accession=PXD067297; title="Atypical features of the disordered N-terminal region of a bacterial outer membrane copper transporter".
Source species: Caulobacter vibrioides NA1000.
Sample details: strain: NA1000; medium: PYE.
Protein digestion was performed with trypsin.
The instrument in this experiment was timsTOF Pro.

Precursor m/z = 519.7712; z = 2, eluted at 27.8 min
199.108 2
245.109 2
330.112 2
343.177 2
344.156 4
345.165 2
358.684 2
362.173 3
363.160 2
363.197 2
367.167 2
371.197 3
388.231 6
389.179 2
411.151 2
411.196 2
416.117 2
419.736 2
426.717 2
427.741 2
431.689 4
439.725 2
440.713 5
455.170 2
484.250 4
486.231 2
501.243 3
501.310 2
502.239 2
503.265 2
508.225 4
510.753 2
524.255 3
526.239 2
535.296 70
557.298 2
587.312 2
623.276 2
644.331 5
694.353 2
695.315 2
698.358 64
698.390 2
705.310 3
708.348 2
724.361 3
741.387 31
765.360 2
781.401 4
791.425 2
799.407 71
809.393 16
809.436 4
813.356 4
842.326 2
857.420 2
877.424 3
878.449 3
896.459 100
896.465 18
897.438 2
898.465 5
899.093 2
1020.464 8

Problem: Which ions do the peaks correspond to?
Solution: 388.231 y3 +NVR; 535.296 y4 +F; 698.358 y5 +Y; 799.407 y6 +T; 896.465 y7 +P; 484.250 y8++ +A; 765.360 b7; 371.197 y3-NH3; 781.401 y6-H2O; 878.449 y7-H2O; 439.725 y7-H2O++; 486.231 b5-H2O; 199.108 int(PT); 623.276 int(PTYFN)

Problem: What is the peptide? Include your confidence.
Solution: AAPTYFNVR, probability 99%

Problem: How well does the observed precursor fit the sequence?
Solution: Theory gives m/z 519.7720; the error is then -1.5 ppm.

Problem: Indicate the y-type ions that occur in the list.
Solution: y3, y4, y5, y6, y7 and y8.

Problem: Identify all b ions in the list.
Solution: b7.